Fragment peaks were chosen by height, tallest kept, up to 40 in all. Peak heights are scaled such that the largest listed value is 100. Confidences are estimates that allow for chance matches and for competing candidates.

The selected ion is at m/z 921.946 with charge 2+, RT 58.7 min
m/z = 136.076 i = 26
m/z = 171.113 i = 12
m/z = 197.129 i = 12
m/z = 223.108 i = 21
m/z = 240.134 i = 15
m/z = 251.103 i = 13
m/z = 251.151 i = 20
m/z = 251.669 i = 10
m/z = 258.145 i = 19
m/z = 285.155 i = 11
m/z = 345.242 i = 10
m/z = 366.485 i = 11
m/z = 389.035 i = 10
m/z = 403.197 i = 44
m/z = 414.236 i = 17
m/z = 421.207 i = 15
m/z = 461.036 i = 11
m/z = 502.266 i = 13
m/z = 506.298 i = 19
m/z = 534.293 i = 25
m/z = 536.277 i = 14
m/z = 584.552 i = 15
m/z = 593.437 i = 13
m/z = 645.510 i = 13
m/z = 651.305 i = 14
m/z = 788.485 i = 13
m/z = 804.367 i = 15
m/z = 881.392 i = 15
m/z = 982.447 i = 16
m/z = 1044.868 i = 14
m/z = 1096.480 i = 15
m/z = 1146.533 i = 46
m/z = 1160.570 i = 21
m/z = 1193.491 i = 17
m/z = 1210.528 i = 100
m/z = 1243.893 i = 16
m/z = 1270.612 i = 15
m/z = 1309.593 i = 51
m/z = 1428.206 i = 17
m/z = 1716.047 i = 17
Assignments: 536.277 [y4], 651.305 [y5], 881.392 [y7], 982.447 [y8], 1096.480 [y9], 1210.528 [y10], 1309.593 [y11], 171.113 [b2], 258.145 [b3], 421.207 [b4], 534.293 [b5], 1146.533 [y10-CH4SO], 1193.491 [y10-NH3], 240.134 [b3-H2O], 403.197 [b4-H2O], 506.298 [a5], 223.108 [internal-SY-CO], 251.103 [internal-SY], 136.076 [imm(Y)]
Hits:
1. GLSYLVNNTETDEM[+15.9949]LK: 99%
Mods: oxidation on M14; Molecular formula: C78H127N19O30S; Calculated mass: 1841.8717 Da; Share of listed intensity explained: 63%; Bond coverage: 10 of 15; Stretches of unproven order: G1-L2, E10-T11, E13-K16

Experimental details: Taxonomy: Candidatus Thiodictyon syntrophicum str. Cad16. The sample: strain: Cad16T; genome: GCA_002813775.1; material: cells from in situ dialysis bag culture; medium: autotrophic Pfennig's medium II; setting: Lake Cadagno chemocline, in situ. The enzyme used for digestion was trypsin. Mass spectrometer: Q Exactive. Fragmentation method: HCD.